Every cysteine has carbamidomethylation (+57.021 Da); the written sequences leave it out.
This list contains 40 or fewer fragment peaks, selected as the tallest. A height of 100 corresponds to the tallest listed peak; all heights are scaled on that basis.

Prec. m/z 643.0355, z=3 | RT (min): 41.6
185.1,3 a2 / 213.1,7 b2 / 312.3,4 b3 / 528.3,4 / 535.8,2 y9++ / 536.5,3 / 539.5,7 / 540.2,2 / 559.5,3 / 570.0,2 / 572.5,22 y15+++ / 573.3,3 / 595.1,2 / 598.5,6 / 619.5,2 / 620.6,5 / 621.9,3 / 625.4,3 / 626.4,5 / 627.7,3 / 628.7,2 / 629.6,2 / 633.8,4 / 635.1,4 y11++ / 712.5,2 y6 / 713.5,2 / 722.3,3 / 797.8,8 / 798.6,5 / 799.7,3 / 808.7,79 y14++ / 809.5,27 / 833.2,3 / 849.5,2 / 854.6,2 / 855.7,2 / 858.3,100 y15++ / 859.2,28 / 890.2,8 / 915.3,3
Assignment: VIVPIHPTPNFPAHFIK (prob. 90%)
Modified residues: none | Calculated monoisotopic mass: 1926.0880 Da | Mass error: -1.7 ppm | Cleavages seen: 5 of 16 | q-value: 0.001 | Source protein: Uncharacterized protein (Tb10.70.4220, Q38BS2) | Residues: 19-35 | Taxon: Trypanosoma brucei | Precursor neutral mass: 1926.085 Da

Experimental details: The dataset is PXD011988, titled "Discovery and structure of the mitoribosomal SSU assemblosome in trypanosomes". The sample under study is from Trypanosoma brucei brucei TREU927. Sample conditions: strain: TREU927; material: affinity-purified mitoribosomal small subunit assembly intermediate. Proteins were cut into peptides with trypsin. The instrument used was LTQ Orbitrap Elite. Fragments were measured at unit resolution, so match them within 0.5 m/z.